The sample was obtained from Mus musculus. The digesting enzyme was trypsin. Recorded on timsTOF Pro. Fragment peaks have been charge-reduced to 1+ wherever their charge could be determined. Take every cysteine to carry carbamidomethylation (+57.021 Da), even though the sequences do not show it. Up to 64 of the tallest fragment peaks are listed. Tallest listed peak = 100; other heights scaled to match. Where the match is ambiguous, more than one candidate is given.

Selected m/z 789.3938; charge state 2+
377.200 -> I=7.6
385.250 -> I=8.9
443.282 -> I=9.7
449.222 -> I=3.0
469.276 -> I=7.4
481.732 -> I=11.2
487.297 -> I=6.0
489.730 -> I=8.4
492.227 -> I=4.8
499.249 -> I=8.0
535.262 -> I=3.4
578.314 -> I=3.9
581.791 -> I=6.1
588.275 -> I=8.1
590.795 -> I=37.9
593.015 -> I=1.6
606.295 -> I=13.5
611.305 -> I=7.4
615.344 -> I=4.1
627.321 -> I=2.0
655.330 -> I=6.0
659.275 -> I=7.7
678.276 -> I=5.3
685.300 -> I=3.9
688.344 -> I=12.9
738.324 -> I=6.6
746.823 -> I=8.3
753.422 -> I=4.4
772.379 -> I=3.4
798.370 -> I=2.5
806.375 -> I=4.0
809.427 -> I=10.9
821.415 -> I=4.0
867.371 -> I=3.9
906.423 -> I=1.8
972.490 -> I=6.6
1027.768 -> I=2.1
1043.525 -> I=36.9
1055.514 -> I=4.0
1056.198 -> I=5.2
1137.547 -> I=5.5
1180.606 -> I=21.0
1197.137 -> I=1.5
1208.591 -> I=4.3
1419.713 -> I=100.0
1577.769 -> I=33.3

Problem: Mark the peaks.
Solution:
615.344  y5+
809.427  y7+ +GH
972.490  y8+ +Y
1043.525  y9+ +A
590.795  y10++ +H
1419.713  y13+ +PAA
535.262  b6+
606.295  b7+ +A
469.276  y4-NH3+
581.791  y10-H2O++

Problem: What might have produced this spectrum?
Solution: SAPAAHAYGHETPLR (confident, 99%)

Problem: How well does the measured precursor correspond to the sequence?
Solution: Expected m/z 789.3946; deviation -1.0 ppm.

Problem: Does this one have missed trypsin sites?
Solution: None.